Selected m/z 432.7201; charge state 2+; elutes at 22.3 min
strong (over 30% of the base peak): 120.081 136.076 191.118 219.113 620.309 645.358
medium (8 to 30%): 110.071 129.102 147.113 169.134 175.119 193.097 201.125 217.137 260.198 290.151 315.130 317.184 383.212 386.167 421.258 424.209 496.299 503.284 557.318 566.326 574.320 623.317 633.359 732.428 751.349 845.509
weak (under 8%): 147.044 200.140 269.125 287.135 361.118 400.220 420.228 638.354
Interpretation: LMAEC(+57.02)LK, 95%
Modified residues: carbamidomethylation on C5
Monoisotopic mass: 863.4245 Da
Precursor mass error: +1.3 ppm
Explained intensity: 18%
Cleavages seen: 5 of 6
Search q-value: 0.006
Protein match: Serine/threonine-protein kinase B-raf (Braf, P28028)
Protein positions: 677-683
Protein's organism: Mus musculus
Explained peaks: 129.102 y1-H2O; 147.113 y1; 217.137 a2; 260.198 y2; 420.228 y3; 424.209 p-NH3^2; 620.309 y5; 751.349 y6
Likely also present: AFAAGADIK (2+, m/z 432.24): 219.113 b2; 290.151 b3; 503.284 y5; 574.320 y6; 645.358 y7

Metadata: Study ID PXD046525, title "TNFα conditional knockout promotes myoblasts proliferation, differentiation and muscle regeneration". Organism(s): Mus musculus. Sample details: material: primary myoblasts; genotype: floxed control (Tnf flox); time: 2 days differentiation; extract: cytoplasmic protein fraction. The digesting enzyme was trypsin. MS instrument: Orbitrap Exploris 480 | fragmentation: HCD.